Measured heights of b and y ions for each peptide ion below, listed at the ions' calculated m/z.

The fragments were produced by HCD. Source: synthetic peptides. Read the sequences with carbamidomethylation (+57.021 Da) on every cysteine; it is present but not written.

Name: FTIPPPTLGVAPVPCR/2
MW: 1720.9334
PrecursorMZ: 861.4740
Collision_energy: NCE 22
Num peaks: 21
175.119 5 y1
249.123 11 b2
362.207 6 b3
432.202 22 y3
459.260 10 b4
556.313 2 b5
583.821 9 y11^2
628.324 14 y5
632.348 20 y12^2
680.874 999 y13^2
699.361 17 y6
737.416 53 y14^2
754.413 3 b7
855.451 18 y8
867.497 7 b8
1023.587 7 b10
1094.625 7 b11
1166.635 7 y11
1263.688 34 y12
1290.746 9 b13
1360.741 67 y13

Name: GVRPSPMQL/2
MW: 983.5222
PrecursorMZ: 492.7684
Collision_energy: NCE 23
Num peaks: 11
132.102 597 y1
260.160 183 y2
297.672 192 b6^2
313.198 160 b3
363.192 120 b7^2
427.221 620 b8^2
488.254 90 y4
497.283 313 b5
672.339 99 y6
725.376 999 b7
853.435 462 b8

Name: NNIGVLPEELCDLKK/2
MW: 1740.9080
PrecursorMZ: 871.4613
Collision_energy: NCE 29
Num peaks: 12
147.113 353 y1
229.093 744 b2
342.177 312 b3
399.199 275 b4
453.242 112 y7^2
498.267 125 b5
663.349 124 y5
776.433 120 y6
1131.571 999 y9
1244.656 431 y10
1343.724 114 y11
1400.745 556 y12

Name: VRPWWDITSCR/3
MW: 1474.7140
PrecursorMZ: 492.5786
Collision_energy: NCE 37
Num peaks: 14
175.119 333 y1
256.177 202 b2
262.118 26 y4^2
335.150 84 y2
353.230 17 b3
420.711 17 b6^2
422.182 371 y3
523.229 999 y4
539.309 221 b4
636.313 305 y5
725.388 66 b5
751.340 256 y6
840.415 763 b6
937.420 15 y7

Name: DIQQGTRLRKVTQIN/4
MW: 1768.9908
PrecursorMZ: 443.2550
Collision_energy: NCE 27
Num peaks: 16
133.061 919 y1
229.118 240 b2
246.145 105 y2
357.177 29 b3
429.261 36 y11^3
466.272 111 b12^3
471.948 116 y12^3
508.958 864 b13^3
514.634 999 y13^3
546.653 51 b14^3
552.329 42 y14^3
598.847 22 b10^2
643.389 51 y11^2
698.905 31 b12^2
707.418 51 y12^2
762.934 165 b13^2

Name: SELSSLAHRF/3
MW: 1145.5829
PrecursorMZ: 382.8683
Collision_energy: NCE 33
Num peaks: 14
166.086 232 y1
217.082 334 b2
230.127 90 y3^2
265.645 116 y4^2
322.187 293 y2
365.703 130 y6^2
409.219 193 y7^2
459.246 486 y3
465.761 24 y8^2
530.283 999 y9^2
530.283 999 y4
643.367 352 y5
730.399 425 y6
817.432 516 y7